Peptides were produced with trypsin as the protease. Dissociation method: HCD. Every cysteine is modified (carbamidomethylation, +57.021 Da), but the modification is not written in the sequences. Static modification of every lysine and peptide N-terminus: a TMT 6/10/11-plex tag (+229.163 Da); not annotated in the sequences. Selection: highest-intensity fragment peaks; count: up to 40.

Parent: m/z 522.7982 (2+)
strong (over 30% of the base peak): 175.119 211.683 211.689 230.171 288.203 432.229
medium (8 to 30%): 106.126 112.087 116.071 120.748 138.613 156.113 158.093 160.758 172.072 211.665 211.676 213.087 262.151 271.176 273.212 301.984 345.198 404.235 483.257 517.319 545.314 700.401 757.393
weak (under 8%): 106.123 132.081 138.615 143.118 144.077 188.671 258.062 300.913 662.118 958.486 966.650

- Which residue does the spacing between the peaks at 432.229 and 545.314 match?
  The gap is 113.085, which matches leucine or isoleucine (L/I), residue mass 113.084.

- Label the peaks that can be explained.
  y_1 +R at 175.12, y_2 +I at 288.20, y_6 at 700.40, b_1 +D at 345.20, b_2 +S at 432.23, b_3 +L at 545.31, b_5 +PD at 757.39, y_1-NH3 at 158.09, y_2-NH3 at 271.18, y_4-NH3 at 483.26, a_2 at 404.24, a_3 at 517.32, int. PD at 213.09, immonium R-NH3 at 112.09, intact tag at 230.17

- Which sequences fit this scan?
  * DSLPDIR (prob. 0.95)

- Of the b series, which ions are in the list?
  b1, b2, b3 and b5.

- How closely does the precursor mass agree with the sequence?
  Since the calculated m/z is 522.7980, the error works out to +0.4 ppm.